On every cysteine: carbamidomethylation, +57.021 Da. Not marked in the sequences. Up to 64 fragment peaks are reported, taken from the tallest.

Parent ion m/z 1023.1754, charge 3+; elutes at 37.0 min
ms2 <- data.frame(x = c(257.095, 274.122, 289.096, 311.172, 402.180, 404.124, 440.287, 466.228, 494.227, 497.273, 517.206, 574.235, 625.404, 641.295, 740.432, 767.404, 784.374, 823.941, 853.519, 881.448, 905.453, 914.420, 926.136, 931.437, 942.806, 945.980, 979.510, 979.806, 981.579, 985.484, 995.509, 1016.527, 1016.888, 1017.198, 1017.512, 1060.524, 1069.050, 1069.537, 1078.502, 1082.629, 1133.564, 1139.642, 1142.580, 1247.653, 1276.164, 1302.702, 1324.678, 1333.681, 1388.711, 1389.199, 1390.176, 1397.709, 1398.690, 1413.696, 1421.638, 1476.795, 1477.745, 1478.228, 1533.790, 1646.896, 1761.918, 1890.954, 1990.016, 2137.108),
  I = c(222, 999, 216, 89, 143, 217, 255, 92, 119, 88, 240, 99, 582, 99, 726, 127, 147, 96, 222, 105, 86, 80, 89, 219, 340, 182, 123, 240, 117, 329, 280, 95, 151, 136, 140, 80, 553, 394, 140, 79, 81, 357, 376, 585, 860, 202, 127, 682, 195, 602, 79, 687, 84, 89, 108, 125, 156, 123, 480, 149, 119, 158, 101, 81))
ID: ICQDGPLFFVEDLGSSYGTQIN(deam)GKPVPK, 0.99
Modified residues: deamidation on N22
Theoretical neutral mass: 3066.5008 Da
Error: +1.2 ppm
Intensity explained: 82%
Bond coverage: 21 of 27
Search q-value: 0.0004
Explained peaks: 440.287 y4, 625.404 y6, 740.432 y7, 853.519 y8, 981.579 y9, 1082.629 y10, 1139.642 y11, 1302.702 y12, 1476.795 y14, 1533.790 y15, 767.404 y15++, 1646.896 y16, 823.941 y16++, 1761.918 y17, 881.448 y17++, 1890.954 y18, 945.980 y18++, 1990.016 y19, 995.509 y19++, 2137.108 y20, 1069.050 y20++, 1142.580 y21++, 1247.653 y23++, 1276.164 y24++, 1333.681 y25++, 1397.709 y26++, 1477.745 y27++, 985.484 y27+++, 274.122 b2, 402.180 b3, 517.206 b4, 574.235 b5, 784.374 b7, 931.437 b8, 1078.502 b9, 1421.638 b12, 1060.524 y20-NH3++, 1133.564 y21-H2O++, 1324.678 y25-H2O++, 1388.711 y26-H2O++, 1389.199 y26-NH3++, 914.420 b8-NH3, 1017.512 precursor-NH3+++, 289.096 int(CQ), 404.124 int(CQD)

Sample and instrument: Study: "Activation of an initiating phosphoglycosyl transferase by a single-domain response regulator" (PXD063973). Organism of origin: Myxococcus xanthus DK 1622. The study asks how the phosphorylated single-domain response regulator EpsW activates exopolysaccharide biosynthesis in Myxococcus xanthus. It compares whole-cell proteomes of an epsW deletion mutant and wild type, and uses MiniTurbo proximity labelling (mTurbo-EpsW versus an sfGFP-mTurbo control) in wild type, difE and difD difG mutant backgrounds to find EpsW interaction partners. Enzyme used for proteolysis: trypsin. Measured on Orbitrap Exploris 480 (HCD).